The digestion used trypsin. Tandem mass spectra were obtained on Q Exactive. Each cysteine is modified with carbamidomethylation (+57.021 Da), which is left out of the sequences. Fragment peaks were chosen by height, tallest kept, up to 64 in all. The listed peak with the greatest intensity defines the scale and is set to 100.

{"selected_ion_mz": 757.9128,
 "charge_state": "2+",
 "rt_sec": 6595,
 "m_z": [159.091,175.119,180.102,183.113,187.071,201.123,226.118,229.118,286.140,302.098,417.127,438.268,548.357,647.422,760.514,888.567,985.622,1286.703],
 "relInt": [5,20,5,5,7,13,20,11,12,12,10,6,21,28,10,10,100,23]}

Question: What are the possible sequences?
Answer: LDGEDPQIVFLLR
Estimated confidence: 99%

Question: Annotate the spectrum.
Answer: 175.119 y1, 187.071 internal GE, 201.123 a2, 226.118 internal PQ, 229.118 b2, 286.140 b3, 302.098 internal DGE, 417.127 internal DGED, 438.268 internal PQIV, 548.357 y4, 647.422 y5, 760.514 y6, 888.567 y7, 985.622 y8, 1286.703 y11